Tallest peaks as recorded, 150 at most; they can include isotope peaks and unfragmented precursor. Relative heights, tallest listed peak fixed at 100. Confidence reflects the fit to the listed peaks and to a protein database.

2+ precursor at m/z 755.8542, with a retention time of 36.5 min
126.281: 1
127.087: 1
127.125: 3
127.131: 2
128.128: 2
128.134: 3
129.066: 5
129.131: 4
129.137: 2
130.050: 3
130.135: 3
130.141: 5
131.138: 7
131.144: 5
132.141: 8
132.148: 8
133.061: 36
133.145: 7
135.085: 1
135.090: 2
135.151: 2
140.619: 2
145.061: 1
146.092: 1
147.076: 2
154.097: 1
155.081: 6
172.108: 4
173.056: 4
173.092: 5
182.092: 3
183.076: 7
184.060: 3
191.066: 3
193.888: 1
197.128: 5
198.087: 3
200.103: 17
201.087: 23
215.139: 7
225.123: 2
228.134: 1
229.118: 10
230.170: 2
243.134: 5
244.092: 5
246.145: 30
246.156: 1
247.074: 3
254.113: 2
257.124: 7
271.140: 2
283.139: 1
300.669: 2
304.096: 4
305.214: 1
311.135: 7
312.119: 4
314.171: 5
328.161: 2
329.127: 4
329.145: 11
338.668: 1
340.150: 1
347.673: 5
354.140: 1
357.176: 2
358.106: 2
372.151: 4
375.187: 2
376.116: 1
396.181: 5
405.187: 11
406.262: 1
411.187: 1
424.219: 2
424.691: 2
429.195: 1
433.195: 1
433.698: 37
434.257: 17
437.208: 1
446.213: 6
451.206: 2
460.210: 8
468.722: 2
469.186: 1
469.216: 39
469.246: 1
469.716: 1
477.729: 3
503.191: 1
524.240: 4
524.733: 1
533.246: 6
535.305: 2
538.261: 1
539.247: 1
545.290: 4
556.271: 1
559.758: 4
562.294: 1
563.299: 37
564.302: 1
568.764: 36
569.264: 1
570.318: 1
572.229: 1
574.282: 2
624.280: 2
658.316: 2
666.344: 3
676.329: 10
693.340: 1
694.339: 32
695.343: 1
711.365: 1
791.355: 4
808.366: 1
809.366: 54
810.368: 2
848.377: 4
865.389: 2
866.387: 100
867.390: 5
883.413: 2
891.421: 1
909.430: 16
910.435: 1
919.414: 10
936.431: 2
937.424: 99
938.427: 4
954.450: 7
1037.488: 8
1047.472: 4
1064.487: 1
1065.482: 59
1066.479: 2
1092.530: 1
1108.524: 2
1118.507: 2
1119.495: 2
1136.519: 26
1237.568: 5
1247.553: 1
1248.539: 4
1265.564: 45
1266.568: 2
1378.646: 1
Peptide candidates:
1. [+304.2071]-EEMDGAQAELN	0.99
Formula: C55[13C]7H100N14[15N]2O25S | Calculated mass: 1509.6942 Da | Precursor mass error: -0.2 ppm | Explained intensity: 73% | Backbone bonds with an ion: 10 of 10 | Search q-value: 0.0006 | Protein's organism: Mus musculus
What each peak is:
127.13: reporter ion
127.13: reporter ion
128.13: reporter ion
128.13: reporter ion
129.07: GA internal
129.13: reporter ion
129.14: reporter ion
130.14: reporter ion
130.14: reporter ion
131.14: reporter ion
131.14: reporter ion
132.14: reporter ion
132.15: reporter ion
133.15: reporter ion
135.15: reporter ion
145.06: DG-CO internal
172.11: AQ-CO internal
173.06: DG internal
173.09: AE-CO internal
183.08: AE-H2O internal
200.10: AQ internal
201.09: AE internal
215.14: EL-CO internal
225.12: EL-H2O internal
228.13: y2-H2O
229.12: y2-NH3
243.13: EL internal
244.09: DGA internal
246.15: y2
247.07: MD internal
257.12: GAQ internal
271.14: AQA internal
304.10: MDG internal
305.21: whole tag
311.14: QAE-H2O internal
314.17: AEL internal
328.16: GAQA internal
329.15: QAE internal
357.18: y3-H2O
358.11: EMD-H2O internal
372.15: DGAQ internal
375.19: y3
376.12: EMD internal
406.26: a1
429.20: y4-NH3
434.26: b1
535.31: a2
545.29: b2-H2O
556.27: y5-H2O
563.30: b2
564.30: b2 isotope
574.28: y5
666.34: a3
676.33: b3-H2O
694.34: b3
695.34: b3 isotope
791.36: b4-H2O
809.37: b4
810.37: b4 isotope
848.38: b5-H2O
866.39: b5
867.39: b5 isotope
909.43: a6
910.44: a6 isotope
919.41: b6-H2O
937.42: b6
938.43: b6 isotope
1037.49: a7
1047.47: b7-H2O
1065.48: b7
1066.48: b7 isotope
1108.52: a8
1118.51: b8-H2O
1119.50: b8-NH3
1136.52: b8
1237.57: a9
1247.55: b9-H2O
1248.54: b9-NH3
1265.56: b9
1266.57: b9 isotope
1378.65: b10

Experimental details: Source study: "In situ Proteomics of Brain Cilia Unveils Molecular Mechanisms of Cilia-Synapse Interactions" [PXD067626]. The biological material was derived from Mus musculus. Sample conditions: extract: streptavidin-enriched biotinylated proteins; fraction: fraction 1. Proteolytic enzyme: trypsin. Peptide fragmentation: HCD.